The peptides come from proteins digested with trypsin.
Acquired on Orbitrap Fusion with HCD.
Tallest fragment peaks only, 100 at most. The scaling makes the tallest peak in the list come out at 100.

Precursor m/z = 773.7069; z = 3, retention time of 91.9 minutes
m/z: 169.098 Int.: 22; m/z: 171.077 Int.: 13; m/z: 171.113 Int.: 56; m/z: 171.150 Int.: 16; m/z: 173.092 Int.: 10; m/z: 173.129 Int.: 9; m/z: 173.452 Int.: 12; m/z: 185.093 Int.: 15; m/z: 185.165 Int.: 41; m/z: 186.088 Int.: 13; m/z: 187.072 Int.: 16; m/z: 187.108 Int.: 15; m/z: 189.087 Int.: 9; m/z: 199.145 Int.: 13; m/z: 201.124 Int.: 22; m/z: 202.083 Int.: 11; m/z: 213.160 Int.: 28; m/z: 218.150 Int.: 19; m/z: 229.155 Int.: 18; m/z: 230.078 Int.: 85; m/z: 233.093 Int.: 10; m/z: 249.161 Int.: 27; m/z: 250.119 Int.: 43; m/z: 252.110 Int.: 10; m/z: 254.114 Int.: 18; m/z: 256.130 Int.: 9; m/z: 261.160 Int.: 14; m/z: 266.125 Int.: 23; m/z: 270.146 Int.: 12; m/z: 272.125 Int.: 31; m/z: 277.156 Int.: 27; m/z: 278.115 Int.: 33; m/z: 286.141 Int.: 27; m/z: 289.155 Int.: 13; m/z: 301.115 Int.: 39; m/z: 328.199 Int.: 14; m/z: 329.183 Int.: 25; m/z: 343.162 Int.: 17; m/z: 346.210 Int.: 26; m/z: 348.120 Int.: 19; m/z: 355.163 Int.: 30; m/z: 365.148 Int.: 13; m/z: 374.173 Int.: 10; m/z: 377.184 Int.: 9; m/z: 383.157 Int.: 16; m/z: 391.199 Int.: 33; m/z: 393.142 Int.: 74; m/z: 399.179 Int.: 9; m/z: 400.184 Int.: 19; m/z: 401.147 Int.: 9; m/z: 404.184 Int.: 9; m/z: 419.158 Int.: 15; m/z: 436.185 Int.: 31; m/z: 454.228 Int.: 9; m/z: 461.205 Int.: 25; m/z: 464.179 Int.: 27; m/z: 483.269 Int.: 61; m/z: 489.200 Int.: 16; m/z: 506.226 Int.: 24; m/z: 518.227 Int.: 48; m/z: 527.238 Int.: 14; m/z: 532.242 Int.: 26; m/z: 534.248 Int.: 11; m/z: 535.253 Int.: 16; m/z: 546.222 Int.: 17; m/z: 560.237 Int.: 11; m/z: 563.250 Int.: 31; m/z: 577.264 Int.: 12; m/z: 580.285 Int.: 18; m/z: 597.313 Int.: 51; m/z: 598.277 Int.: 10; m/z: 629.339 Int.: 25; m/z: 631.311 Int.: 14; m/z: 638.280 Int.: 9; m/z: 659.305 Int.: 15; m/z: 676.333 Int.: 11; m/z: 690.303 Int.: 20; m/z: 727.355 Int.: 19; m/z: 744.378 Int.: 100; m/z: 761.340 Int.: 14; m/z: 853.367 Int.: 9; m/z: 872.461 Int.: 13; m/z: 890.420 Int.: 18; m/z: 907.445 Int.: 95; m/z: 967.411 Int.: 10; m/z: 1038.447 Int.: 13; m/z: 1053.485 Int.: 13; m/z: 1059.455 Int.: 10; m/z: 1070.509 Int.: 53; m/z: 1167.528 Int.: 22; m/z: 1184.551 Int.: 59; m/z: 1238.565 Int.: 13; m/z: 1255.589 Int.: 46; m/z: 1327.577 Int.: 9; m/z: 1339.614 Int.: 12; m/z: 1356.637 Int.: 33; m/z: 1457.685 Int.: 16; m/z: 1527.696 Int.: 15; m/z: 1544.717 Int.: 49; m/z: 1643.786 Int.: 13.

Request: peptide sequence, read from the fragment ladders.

Given a precursor m/z of 773.7069 and a charge of 3+, the neutral mass equals 2318.099 Da.

y series, reading in from the C-terminus, initial value water plus a proton (19.018):
y2 218.150: +199.132 = possibly A + K
y3 346.210: +128.060 = Q
y4 483.269: +137.059 = H
y5 597.313: +114.044 = N
y6 744.378: +147.065 = F
y7 907.445: +163.067 = Y
y8 1070.509: +163.064 = Y
y9 1184.551: +114.042 = N
y10 1255.589: +71.038 = A
y11 1356.637: +101.048 = T
y12 1457.685: +101.048 = T
y13 1544.717: +87.032 = S
y14 1643.786: +99.069 = V
Spacing between the final y ion and MH+: 675.32 = residues left unassigned

The b series goes from the N-terminus, and its starting value is a proton (1.007):
b2 171.113: +170.106 = possibly A + V, or G + L/I
b3 286.141: +115.028 = D
b4 400.184: +114.043 = N
b5 563.250: +163.066 = Y
b6 676.333: +113.083 = L/I

What the steps support is (170.106 Da)DNYLVSTTANYYFNHQ(199.132 Da); they leave the rest open. Each L may be isoleucine.

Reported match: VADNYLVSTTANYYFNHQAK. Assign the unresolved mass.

170.106: VA, 170.106 by calculation
199.132: AK, 199.132 by calculation
Whole peptide: calculated 2318.097 Da, measured 2318.099.

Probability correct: 0.99
Fragment assignments: 218.150 [y2], 346.210 [y3], 483.269 [y4], 597.313 [y5], 744.378 [y6], 907.445 [y7], 454.228 [y7^2+], 1070.509 [y8], 1184.551 [y9], 1255.589 [y10], 1356.637 [y11], 1457.685 [y12], 1544.717 [y13], 1643.786 [y14], 171.113 [b2], 286.141 [b3], 400.184 [b4], 563.250 [b5], 676.333 [b6], 201.124 [y2-NH3], 328.199 [y3-H2O], 329.183 [y3-NH3], 580.285 [y5-NH3], 727.355 [y6-NH3], 890.420 [y7-NH3], 1053.485 [y8-NH3], 1167.528 [y9-NH3], 1238.565 [y10-NH3], 1339.614 [y11-NH3], 1527.696 [y13-NH3], 383.157 [b4-NH3], 546.222 [b5-NH3], 659.305 [b6-NH3], 535.253 [a5], 169.098 [int(VS-H2O)], 171.077 [int(ST-H2O)], 173.092 [int(TA)], 185.165 [int(LV-CO)], 186.088 [int(AN)], 187.072 [int(AD)], 187.108 [int(VS)], 189.087 [int(ST)], 202.083 [int(DN-CO)], 213.160 [int(LV)], 230.078 [int(DN)], 249.161 [int(YL-CO)], 250.119 [int(NY-CO)], 252.110 [int(NH)], 266.125 [int(HQ)], 277.156 [int(YL)], 278.115 [int(NY)], 301.115 [int(ADN)], 391.199 [int(NYL)], 393.142 [int(DNY)], 399.179 [int(FNH)], 464.179 [int(ADNY)], 506.226 [int(DNYL)], 527.238 [int(FNHQ)]